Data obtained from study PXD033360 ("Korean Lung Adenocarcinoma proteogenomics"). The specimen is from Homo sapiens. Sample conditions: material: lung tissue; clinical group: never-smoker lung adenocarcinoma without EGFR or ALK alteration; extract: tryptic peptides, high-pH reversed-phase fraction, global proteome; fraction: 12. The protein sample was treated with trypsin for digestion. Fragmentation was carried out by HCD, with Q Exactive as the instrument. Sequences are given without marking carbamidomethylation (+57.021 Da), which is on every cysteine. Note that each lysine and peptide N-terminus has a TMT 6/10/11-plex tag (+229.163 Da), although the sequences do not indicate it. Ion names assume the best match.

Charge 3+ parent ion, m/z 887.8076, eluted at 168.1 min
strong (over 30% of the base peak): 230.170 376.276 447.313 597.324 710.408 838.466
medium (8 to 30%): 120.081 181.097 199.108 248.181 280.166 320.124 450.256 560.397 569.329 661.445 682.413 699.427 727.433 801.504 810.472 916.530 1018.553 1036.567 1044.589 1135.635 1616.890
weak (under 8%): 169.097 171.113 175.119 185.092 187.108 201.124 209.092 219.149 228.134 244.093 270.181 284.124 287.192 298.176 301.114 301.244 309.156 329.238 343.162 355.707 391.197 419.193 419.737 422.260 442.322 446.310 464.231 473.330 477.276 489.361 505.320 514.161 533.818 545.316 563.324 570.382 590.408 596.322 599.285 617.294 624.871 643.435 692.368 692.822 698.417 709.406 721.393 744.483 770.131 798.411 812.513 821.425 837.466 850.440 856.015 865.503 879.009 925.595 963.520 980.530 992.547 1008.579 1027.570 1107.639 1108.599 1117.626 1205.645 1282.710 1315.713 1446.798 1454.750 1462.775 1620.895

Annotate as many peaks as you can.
{"376.28": "y_1+ +K", "447.31": "y_2+ +A", "560.40": "y_3+ +I", "661.45": "y_4+ +T", "865.50": "y_6+ +GM[Oxidation]", "980.53": "y_7+ +D", "287.19": "b_1+ +G", "450.26": "b_2+ +Y", "597.32": "b_3+ +F", "710.41": "b_4+ +I", "838.47": "b_5+ +Q", "1036.57": "b_7+ +PT", "1135.64": "b_8+ +V", "1282.71": "b_9+ +F", "1454.75": "b_11+ +GD", "643.44": "y_4-H2O+", "744.48": "y_5-CH4SO+", "801.50": "y_6-CH4SO+", "916.53": "y_7-CH4SO+", "1044.59": "y_8-CH4SO+", "1315.71": "y_11-CH4SO+", "1462.78": "y_12-CH4SO+", "1018.55": "b_7-H2O+", "1117.63": "b_8-H2O+", "422.26": "a_2+", "569.33": "a_3+", "682.41": "a_4+", "810.47": "a_5+", "1008.58": "a_7+", "1107.64": "a_8+", "171.11": "PT-CO internal", "181.10": "PT-H2O internal", "199.11": "PT internal", "201.12": "TV internal", "228.13": "VQ internal", "244.09": "QD internal", "280.17": "PTV-H2O internal", "298.18": "PTV internal", "301.11": "QDG internal", "320.12": "FGD internal", "343.16": "DVQ internal", "419.19": "VFGD internal", "617.29": "PTVFGD internal", "120.08": "imm(F)", "230.17": "whole tag"}

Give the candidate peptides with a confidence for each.
- GYFIQPTVFGDVQDGM[Oxidation]TIAK (99%)

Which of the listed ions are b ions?
b1, b2, b3, b4, b5, b7, b8, b9 and b11.